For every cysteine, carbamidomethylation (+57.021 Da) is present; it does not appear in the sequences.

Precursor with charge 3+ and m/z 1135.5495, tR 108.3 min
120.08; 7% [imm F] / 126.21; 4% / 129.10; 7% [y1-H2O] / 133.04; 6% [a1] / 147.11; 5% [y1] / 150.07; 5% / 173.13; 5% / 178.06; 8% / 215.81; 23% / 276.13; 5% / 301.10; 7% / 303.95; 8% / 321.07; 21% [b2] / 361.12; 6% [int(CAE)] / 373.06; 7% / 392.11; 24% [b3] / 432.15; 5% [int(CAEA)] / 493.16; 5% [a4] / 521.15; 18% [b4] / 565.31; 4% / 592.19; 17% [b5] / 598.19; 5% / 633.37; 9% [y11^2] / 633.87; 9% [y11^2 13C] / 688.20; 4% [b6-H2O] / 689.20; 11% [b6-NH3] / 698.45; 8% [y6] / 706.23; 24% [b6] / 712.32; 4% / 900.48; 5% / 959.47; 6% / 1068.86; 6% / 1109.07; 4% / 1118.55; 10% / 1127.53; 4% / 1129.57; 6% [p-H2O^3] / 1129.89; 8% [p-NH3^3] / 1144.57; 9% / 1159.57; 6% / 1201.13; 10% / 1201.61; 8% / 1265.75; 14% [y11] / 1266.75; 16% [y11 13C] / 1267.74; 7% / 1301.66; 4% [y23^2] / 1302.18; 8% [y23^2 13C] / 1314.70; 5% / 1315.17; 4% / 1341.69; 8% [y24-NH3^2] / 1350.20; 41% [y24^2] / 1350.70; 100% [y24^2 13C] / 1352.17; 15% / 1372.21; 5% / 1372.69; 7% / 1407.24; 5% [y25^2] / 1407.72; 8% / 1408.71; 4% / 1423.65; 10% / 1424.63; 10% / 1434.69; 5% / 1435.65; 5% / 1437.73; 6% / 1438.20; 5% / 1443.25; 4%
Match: CCAEANPPACYGTVLAEFQPLVEEPKNLVK
Confidence in the match: probable
Could also be: none
Monoisotopic mass: 3403.6251 Da
Error: +0.5 ppm
Matched intensity: 61%
Source protein: Albumin (Alb, P07724)
Position in protein: 384-413
Precursor neutral mass: 3403.627 Da

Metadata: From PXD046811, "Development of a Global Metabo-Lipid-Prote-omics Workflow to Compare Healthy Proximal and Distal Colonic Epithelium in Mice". The sample was prepared from Mus musculus. MTBE/MeOH/NH4Cl extraction; protein pellet lysed in urea, reduced, alkylated, trypsin digested, C18 desalted; nanoLC Q Exactive HF-X, DDA, positive mode. Experimental condition: genotype: wild type; health: healthy. Protein cleavage by trypsin. MS/MS on Q Exactive HF-X, fragmentation by HCD.